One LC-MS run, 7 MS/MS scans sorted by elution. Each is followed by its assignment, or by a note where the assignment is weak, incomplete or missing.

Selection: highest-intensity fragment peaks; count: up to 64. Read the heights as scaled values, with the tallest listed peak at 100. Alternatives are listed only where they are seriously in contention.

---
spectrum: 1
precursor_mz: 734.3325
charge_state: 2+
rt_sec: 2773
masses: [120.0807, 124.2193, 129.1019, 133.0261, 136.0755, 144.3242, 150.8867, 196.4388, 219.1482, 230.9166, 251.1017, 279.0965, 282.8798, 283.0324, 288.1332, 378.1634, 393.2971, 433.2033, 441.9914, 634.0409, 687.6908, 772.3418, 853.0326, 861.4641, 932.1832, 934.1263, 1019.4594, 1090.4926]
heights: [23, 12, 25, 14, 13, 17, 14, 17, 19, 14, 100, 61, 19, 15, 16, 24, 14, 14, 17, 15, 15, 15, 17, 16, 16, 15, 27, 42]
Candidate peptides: {"DYVATEQLDGDNK": "very likely"}
Chemical formula: C61H94N16O26
Protein's organism: Sparus aurata
Precursor neutral mass: 1466.650 Da
Order not shown by the fragments: D1-Y2, T5-D9, G10-K13
Peak assignments:
y(1)-H2O 129.1019
Imm-Y 136.0755
a(2) 251.1017
b(2) 279.0965
b(3) 378.1634
y(4) 433.2033
y(7)-NH3 772.3418
y(9) 1019.4594
y(10) 1090.4926

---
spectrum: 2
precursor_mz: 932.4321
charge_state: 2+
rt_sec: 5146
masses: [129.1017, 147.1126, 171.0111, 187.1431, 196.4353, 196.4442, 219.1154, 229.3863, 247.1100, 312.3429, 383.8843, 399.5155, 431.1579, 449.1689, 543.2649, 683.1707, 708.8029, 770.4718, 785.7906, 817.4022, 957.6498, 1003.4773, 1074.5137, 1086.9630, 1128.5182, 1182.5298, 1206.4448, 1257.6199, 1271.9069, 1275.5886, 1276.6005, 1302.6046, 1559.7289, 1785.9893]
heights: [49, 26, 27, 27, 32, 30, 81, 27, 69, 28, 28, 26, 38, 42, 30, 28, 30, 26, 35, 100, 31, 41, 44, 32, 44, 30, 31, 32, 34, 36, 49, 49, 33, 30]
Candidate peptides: {"M[+15.9949]VSDINNAWGNLEGAEK": "very likely"}
Chemical formula: C78H122N22O29S
Protein's organism: Sparus aurata
Precursor neutral mass: 1862.850 Da
Order not shown by the fragments: M1-V2, S3-D4, G10-E16
Peak assignments:
y(1)-H2O 129.1017
y(1) 147.1126
a(2) 219.1154
b(2) 247.1100
b(4)-H2O 431.1579
b(4) 449.1689
y(8) 817.4022
y(9) 1003.4773
y(10) 1074.5137
y(12) 1302.6046

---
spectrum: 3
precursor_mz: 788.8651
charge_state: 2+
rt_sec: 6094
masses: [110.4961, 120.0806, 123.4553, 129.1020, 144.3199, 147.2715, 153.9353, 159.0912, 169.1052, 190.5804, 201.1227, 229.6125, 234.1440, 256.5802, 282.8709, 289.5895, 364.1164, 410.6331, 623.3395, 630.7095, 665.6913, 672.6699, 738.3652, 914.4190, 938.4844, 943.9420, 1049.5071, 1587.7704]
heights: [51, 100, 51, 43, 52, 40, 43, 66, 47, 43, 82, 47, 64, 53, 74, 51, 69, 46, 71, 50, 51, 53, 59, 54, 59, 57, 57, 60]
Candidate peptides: {"TDM[+15.9949]FQTVDLFESK": "very likely"}
Chemical formula: C69H105N15O25S
Precursor neutral mass: 1575.716 Da
Order not shown by the fragments: T1-M3, F4-Q5, T6-V7, L9-E11, S12-K13
Peak assignments:
Imm-F 120.0806
y(1)-H2O 129.1020
y(2) 234.1440
b(3) 364.1164
y(5) 623.3395
y(6) 738.3652
y(8) 938.4844
y(9)-NH3 1049.5071

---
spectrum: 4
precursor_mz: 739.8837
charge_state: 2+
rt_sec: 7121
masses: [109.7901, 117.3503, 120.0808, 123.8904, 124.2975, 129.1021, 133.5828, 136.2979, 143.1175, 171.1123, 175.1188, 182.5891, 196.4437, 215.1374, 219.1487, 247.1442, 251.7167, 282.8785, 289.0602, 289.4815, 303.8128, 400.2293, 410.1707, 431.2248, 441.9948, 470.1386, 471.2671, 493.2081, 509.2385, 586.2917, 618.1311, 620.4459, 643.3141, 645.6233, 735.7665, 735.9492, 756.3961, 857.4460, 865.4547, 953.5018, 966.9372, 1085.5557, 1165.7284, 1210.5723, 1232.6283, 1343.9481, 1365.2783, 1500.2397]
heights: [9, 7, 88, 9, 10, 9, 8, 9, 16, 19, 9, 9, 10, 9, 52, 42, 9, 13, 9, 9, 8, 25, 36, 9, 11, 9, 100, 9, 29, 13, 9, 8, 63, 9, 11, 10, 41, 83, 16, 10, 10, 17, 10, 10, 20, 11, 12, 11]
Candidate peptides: {"VFFDITIGDAPAGR": "near certain"}
Chemical formula: C68H103N17O20
Protein's organism: Sparus aurata
Precursor neutral mass: 1477.753 Da
Order not shown by the fragments: V1-F2, P11-G13
Peak assignments:
Imm-F 120.0808
int IG-CO 143.1175
int IG 171.1123
y(1) 175.1188
int IT 215.1374
a(2) 219.1487
b(2) 247.1442
y(4) 400.2293
int FFD 410.1707
y(5) 471.2671
b(4) 509.2385
y(6) 586.2917
y(7) 643.3141
y(8) 756.3961
y(9) 857.4460
y(10)-NH3 953.5018
y(11) 1085.5557
y(12) 1232.6283

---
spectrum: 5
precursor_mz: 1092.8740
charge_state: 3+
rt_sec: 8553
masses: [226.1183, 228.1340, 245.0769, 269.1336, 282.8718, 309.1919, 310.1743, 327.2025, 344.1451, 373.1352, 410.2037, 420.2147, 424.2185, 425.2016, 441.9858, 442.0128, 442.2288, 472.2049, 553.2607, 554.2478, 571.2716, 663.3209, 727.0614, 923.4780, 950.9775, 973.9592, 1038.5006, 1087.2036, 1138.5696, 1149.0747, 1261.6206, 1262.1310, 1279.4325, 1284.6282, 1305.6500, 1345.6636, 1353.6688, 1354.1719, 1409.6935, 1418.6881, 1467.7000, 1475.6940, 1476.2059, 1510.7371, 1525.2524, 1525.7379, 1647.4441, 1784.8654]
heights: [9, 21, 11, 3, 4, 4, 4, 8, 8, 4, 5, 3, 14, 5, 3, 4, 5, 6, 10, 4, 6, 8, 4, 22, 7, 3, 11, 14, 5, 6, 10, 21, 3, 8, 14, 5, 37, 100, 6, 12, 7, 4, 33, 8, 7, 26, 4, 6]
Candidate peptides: {"QVVDEPSPQLPADRFSPEFVDFISQC[+57.0215]LR": "very likely"}
Chemical formula: C146H222N38O46S
Protein's organism: Sparus aurata
Precursor neutral mass: 3275.600 Da
Order not shown by the fragments: Q1-V2, P6-Q9, L10-A12, R14-S16, P17-E18, F19-V20, F22-I23, S24-R28
Peak assignments:
int PQ 226.1183
b(2) 228.1340
int DE 245.0769
b(3)-H2O 309.1919
b(3)-NH3 310.1743
b(3) 327.2025
int VDE 344.1451
int PSPQ 410.2037
b(4)-H2O 424.2185
b(4)-NH3 425.2016
b(4) 442.2288
b(5)-H2O 553.2607
b(5)-NH3 554.2478
b(5) 571.2716
y(5) 663.3209
y(7) 923.4780
y(15)²⁺ 950.9775
y(8) 1038.5006
prec-NH3³⁺ 1087.2036
y(19)²⁺ 1149.0747
b(12) 1261.6206
y(10) 1284.6282
y(23)²⁺ 1353.6688
y(23)²⁺ 13C 1354.1719
y(24)-NH3²⁺ 1409.6935
y(25)²⁺ 1475.6940
y(12) 1510.7371
y(26)²⁺ 1525.2524

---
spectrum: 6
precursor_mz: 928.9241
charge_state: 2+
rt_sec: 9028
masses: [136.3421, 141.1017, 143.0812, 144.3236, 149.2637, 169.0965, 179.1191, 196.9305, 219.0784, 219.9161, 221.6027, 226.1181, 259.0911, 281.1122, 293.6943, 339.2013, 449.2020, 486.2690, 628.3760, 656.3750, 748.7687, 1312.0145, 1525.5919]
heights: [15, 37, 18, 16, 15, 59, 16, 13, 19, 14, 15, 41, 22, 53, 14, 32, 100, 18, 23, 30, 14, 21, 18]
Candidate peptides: {"SMEEFEPQLFGLPAFD": "toss-up"}
Precursor neutral mass: 1855.834 Da
Peak assignments:
b(2) 219.0784
y(2) 281.1122
int PQL 339.2013
y(4) 449.2020
int PQLF 486.2690
int PQLFGL 656.3750

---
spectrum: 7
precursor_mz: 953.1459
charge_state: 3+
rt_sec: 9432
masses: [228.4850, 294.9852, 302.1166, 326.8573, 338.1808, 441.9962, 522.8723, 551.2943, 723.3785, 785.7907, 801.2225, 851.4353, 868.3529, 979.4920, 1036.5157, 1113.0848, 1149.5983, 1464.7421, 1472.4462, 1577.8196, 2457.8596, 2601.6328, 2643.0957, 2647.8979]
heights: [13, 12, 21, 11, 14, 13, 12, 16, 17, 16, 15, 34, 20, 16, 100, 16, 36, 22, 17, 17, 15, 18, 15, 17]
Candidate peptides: {"[+42.0106]-MQSTTNYLWLISDLLGQGATANVYR": "very likely"}
Chemical formula: C127H197N33O40S
Protein's organism: Sparus aurata
Precursor neutral mass: 2856.416 Da
Order not shown by the fragments: M1-Q2, S3-Y7, L8-L10, S12-L14, G18-A19, T20-A21, N22-V23, Y24-R25
Peak assignments:
b(2) 302.1166
y(2) 338.1808
y(4) 551.2943
y(6) 723.3785
y(8) 851.4353
b(7) 868.3529
y(9) 979.4920
y(10) 1036.5157
y(11) 1149.5983
y(14) 1464.7421
y(15) 1577.8196

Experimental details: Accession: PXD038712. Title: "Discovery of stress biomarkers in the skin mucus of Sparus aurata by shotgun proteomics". Taxon: Sparus aurata. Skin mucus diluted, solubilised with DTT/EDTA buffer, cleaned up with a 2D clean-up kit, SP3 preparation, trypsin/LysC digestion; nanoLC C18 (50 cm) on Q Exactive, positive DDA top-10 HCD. Recorded for this sample: material: skin mucus; treatment: hypoxia. Proteins were digested with trypsin. MS/MS acquired on Q Exactive.